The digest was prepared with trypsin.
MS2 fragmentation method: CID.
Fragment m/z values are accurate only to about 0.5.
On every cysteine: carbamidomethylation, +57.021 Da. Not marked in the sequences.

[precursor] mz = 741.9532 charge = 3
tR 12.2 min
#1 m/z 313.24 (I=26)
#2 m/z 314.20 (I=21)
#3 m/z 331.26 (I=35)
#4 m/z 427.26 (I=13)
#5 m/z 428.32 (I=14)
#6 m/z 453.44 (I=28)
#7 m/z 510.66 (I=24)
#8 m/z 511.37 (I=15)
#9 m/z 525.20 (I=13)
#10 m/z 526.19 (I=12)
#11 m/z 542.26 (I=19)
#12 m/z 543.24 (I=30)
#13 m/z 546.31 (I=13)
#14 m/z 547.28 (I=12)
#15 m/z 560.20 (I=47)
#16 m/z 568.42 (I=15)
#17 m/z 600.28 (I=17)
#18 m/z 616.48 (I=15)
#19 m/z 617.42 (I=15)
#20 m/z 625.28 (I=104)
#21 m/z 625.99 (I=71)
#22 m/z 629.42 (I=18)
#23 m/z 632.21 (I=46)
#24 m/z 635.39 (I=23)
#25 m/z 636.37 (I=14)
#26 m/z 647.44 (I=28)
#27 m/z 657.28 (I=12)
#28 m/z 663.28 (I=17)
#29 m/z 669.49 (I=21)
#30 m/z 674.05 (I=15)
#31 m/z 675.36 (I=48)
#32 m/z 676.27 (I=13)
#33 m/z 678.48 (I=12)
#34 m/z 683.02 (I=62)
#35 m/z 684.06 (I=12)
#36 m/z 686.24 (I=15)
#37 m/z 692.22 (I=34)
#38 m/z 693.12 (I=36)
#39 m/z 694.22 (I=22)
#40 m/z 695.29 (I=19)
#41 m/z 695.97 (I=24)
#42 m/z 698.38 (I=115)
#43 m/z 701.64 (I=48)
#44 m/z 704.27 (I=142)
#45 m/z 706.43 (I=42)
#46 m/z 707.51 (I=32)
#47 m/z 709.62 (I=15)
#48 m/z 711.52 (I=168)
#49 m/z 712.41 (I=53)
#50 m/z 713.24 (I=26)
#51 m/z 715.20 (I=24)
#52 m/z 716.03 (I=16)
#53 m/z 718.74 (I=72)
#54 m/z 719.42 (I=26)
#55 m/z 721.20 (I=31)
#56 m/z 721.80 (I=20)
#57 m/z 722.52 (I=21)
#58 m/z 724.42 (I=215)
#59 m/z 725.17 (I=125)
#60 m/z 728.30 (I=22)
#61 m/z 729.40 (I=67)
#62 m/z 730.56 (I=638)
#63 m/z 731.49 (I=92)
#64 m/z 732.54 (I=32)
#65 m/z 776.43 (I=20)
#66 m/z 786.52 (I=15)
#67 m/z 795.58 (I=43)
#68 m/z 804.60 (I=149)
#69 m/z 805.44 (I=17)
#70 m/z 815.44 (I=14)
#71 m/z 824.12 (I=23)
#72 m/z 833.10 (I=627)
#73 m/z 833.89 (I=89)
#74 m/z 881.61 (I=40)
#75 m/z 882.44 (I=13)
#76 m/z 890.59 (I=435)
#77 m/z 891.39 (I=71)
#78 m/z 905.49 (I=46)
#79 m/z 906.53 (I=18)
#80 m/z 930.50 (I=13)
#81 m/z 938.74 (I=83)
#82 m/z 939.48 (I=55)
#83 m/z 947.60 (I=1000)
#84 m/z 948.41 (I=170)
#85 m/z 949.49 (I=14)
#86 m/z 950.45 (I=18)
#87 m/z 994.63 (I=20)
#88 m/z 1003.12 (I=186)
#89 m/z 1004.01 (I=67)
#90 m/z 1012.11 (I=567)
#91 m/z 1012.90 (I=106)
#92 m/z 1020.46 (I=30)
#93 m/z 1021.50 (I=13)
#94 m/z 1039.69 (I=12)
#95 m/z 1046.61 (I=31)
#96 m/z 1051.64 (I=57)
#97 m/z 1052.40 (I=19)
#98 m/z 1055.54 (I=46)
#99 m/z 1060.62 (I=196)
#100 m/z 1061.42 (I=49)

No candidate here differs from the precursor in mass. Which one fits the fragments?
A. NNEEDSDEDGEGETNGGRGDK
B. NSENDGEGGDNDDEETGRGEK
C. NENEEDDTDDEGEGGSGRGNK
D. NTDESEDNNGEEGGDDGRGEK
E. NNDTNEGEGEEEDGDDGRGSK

Selected: B, NSENDGEGGDNDDEETGRGEK. Matched ions (b and y): 4 for A, 21 for B, 8 for C, 13 for D and 9 for E.

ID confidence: 99%
What each peak is: b3 at 331.26, b5 at 560.20, y11^2 at 625.28, y6 at 647.44, y12^2 at 683.02, y20^3 at 704.27, y13^2 at 711.52, b14^2 at 725.17, b7-H2O at 728.30, y7 at 776.43, y15^2 at 804.60, y16^2 at 833.10, y17^2 at 890.59, y8 at 905.49, y8 iso1 at 906.53, y18-H2O^2 or y18-NH3^2 at 938.74, y18^2 at 947.60, y19-H2O^2 at 1003.12, y19^2 at 1012.11, y9 at 1020.46, y9 iso1 at 1021.50, y20^2 at 1055.54